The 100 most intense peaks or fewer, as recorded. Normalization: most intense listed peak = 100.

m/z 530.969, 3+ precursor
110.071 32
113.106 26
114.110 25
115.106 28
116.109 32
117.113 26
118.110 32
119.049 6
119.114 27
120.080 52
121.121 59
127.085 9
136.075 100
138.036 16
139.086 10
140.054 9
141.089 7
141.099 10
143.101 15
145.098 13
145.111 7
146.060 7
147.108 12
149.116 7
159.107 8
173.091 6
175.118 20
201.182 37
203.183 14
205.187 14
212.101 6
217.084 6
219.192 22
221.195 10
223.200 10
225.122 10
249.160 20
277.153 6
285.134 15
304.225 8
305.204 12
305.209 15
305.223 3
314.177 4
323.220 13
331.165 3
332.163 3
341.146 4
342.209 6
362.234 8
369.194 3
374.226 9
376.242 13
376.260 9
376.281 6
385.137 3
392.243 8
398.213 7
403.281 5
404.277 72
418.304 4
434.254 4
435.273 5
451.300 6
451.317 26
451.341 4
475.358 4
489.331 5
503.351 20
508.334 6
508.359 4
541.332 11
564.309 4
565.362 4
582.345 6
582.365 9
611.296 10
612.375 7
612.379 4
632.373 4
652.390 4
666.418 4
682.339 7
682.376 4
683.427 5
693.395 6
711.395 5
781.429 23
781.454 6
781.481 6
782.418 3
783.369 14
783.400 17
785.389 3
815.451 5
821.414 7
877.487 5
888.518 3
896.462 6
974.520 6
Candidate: [+304.2054]-VVYDVEMK[+304.2054] 99%
Theoretical neutral mass: 1589.8948 Da
Intensity explained: 43%
Precursor neutral mass: 1589.885 Da
Matched peaks: 136.08 is Imm-Y; 404.28 is b(1); 121.12 is reporter ion; 118.11 is reporter ion; 116.11 is reporter ion; 115.11 is reporter ion; 119.11 is reporter ion; 113.11 is reporter ion; 451.32 is y(1); 117.11 is reporter ion; 114.11 is reporter ion; 781.43 is b(4); 503.35 is b(2); 305.21 is tag ion; 582.37 is y(2); 376.28 is a(1); 693.40 is y(3)-H2O; 711.40 is y(3); 666.42 is b(3); 475.36 is a(2)

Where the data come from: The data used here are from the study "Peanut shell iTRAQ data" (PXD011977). Species: Arachis hypogaea. Experimental condition: run type: fraction series; material: shell; extract: high-pH reversed-phase peptide fraction; itraq channels: mixed treatment conditions. The peptides result from digestion with trypsin. Which instrument? TripleTOF 5600.